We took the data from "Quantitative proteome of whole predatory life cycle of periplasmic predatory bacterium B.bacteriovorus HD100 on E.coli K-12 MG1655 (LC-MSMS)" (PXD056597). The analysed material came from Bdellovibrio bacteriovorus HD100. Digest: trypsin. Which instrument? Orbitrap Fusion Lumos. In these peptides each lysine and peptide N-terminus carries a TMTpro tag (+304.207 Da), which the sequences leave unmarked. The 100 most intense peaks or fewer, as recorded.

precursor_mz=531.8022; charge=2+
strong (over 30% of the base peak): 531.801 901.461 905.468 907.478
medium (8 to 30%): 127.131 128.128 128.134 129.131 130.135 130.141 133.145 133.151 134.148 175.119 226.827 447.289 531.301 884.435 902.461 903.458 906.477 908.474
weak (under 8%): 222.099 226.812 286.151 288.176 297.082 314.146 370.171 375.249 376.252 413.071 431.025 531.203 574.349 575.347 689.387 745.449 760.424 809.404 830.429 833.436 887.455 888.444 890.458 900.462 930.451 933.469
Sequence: AAQNAQR
Certainty: very strong
Modifications: only the fixed ones
Formula: C37[13C]7H76N14[15N]2O14
Matched intensity: 43%
Source protein: Disulfide interchange protein (Bd0789, Q6MPQ8)
Measured neutral mass: 1061.590 Da
Stretches of unproven order: none
Labelled peaks: 175.119 -> y1; 376.252 -> b1; 447.289 -> b2; 575.347 -> b3; 689.387 -> b4; 760.424 -> b5; 286.151 -> y2-NH3; 531.801 -> parent++; 127.131 -> reporter ion; 128.128 -> reporter ion; 128.134 -> reporter ion; 129.131 -> reporter ion; 130.135 -> reporter ion; 130.141 -> reporter ion; 133.145 -> reporter ion; 133.151 -> reporter ion; 134.148 -> reporter ion